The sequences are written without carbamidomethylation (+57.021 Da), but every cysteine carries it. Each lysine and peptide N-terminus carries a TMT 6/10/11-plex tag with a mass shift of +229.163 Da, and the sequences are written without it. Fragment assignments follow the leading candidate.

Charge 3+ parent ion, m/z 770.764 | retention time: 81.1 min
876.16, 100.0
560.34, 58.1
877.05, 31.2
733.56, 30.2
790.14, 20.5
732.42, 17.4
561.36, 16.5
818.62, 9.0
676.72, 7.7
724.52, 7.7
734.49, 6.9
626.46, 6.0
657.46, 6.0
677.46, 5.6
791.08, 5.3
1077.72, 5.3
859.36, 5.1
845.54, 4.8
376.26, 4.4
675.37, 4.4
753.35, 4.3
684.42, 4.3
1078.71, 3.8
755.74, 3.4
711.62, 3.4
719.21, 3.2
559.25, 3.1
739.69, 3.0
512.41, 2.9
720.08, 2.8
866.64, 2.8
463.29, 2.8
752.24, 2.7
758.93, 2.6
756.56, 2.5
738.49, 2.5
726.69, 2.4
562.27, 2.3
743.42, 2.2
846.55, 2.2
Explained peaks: b13++ at 876.16 | y3 at 560.34 | b10++ at 733.56 | b11++ at 790.14 | y5 at 732.42 | y3 iso1 at 561.36 | b12++ at 818.62 | b8++ at 626.46 | y4-H2O at 657.46 | y6 at 845.54 | y1 at 376.26 | y4 at 675.37 | y2 at 463.29 | y6 iso1 at 846.55
ID: YFRPTEVETLLGDPSK (prob. 99%)
Backbone bonds with an ion: 7 of 15; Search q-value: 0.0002

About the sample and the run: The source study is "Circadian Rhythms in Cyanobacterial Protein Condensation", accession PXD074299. Source organism: Synechococcus elongatus PCC 7942 = FACHB-805. Sample details: strain: PCC 7942; time: dawn; extract: soluble supernatant fraction. For digestion, trypsin was used. Tandem mass spectra were obtained on Orbitrap Fusion Lumos by means of CID fragmentation. Fragment masses are of low resolution, good to about 0.5 m/z.